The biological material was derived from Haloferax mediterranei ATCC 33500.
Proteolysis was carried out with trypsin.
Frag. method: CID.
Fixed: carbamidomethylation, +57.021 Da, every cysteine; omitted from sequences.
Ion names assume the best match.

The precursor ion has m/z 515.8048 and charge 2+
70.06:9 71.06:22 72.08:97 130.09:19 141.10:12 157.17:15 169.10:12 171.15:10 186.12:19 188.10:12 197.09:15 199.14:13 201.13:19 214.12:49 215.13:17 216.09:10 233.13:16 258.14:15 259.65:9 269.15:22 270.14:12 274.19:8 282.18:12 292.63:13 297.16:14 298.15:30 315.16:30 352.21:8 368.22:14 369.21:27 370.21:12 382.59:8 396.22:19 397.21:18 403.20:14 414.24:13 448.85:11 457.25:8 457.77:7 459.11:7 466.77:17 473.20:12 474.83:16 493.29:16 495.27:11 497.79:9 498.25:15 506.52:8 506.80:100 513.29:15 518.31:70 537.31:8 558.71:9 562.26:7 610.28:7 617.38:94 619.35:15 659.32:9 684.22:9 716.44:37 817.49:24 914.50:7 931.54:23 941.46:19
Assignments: precursor-18^2 (506.80), immonium V (72.08), y5 (617.38), y4 (518.31), b2 (214.12), y6 (716.44), b3 (315.16), y7 (817.49), y8 (931.54), b4-18 (396.22), a2 (186.12), b4-17 (397.21), b5 (513.29), b3-18 (297.16), b4 (414.24), y2 (274.19), y8-17 (914.50)
Best hit: VNTVVPFVR
Estimated confidence: 0.99
Mods: none
Molecular formula: C48H79N13O12
Calculated monoisotopic mass: 1029.5971 Da
Precursor mass error: -2.0 ppm
Bond coverage: 6 of 8
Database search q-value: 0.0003
Neutral mass: 1029.595 Da
Order not fixed by the main ion series: P6-F7, V8-R9